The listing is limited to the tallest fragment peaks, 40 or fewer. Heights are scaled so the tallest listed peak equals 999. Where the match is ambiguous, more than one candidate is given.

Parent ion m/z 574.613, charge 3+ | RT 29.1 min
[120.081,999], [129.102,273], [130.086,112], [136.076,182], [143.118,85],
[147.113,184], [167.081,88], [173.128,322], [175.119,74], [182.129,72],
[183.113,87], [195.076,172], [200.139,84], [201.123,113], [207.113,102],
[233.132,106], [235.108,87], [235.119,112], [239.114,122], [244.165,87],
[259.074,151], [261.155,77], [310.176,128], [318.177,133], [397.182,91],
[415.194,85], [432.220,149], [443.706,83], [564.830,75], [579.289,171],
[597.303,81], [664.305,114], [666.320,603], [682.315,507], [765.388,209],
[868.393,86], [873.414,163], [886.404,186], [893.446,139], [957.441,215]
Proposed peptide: HTGTLGDFGAVSFNGNK, 0.99
Modifications: none | Formula: C75H112N22O25 | Bond coverage: 12 of 16 | Protein: DegT/DnrJ/EryC1/StrS aminotransferase (VSAL_I0171, B6EPC8) | Protein's organism: Aliivibrio salmonicida | Measured neutral mass: 1720.817 Da
Assignments: Imm-F = 120.08; y1-H2O+ = 129.10; y1-NH3+ = 130.09; y1+ = 147.11; internal SF-CO = 207.11; internal SF = 235.11; b2+ = 239.11; y2+ = 261.16; y3+ = 318.18; b4+ = 397.18; b8++ = 415.19; y4+ = 432.22; b9++ = 443.71; y5+ = 579.29; b7-H2O+ = 664.31; y6+ = 666.32; b7+ = 682.32; y7+ = 765.39; b9-H2O+ = 868.39; b9+ = 886.40; y9+ = 893.45; b10+ = 957.44

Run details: The sample was taken from Aliivibrio salmonicida LFI1238. Conditions of this sample: strain: LFI1238; medium: minimal medium with 1% beta-chitin as sole carbon source; time: mid-exponential phase. The digestion used trypsin. Run on Q Exactive, fragmented with HCD.